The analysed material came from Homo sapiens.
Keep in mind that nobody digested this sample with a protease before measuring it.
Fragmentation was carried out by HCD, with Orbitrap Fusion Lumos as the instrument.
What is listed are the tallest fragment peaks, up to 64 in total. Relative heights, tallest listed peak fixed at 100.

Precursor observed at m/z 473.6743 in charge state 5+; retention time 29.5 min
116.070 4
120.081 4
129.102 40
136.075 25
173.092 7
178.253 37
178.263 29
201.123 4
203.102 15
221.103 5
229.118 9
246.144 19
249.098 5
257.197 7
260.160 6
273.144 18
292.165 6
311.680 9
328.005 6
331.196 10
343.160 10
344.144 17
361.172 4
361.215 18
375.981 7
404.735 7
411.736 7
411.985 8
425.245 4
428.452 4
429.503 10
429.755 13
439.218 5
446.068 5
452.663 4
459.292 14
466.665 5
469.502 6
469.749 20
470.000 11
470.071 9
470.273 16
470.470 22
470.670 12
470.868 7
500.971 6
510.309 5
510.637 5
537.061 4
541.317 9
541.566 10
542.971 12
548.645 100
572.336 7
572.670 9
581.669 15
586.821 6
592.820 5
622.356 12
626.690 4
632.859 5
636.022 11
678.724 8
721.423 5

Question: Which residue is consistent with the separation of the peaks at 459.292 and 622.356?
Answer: It works out to 163.064, which fits tyrosine (Y) (residue mass 163.063).

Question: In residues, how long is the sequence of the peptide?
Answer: Number of residues: 19.

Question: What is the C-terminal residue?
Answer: S (serine).

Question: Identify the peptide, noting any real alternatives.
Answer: VERRWHVARKPLDVYKKPS [secure]

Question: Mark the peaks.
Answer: 548.645 [b13^3]; 136.075 [Imm-Y]; 470.470 [precursor-NH3^5 iso1]; 361.215 [y6^2]; 470.273 [precursor-NH3^5]; 203.102 [y2]; 581.669 [b14^3]; 459.292 [y4]; 622.356 [y5]; 470.670 [precursor-NH3^5 iso2]; 636.022 [b15^3]; 331.196 [y3]; 470.071 [precursor-H2O^5]; 229.118 [b2]; 541.317 [b4]; 311.680 [y5^2]; 678.724 [b16^3]; 470.868 [precursor-NH3^5 iso3]; 257.197 [int(KK)]; 292.165 [int(YK)]; 500.971 [y13^3]; 721.423 [y6]; 201.123 [a2]

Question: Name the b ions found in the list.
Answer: b2, b4, b13, b14, b15 and b16.

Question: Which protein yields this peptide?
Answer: Autotaxin (ENPP2, Q13822), residues 448 to 466.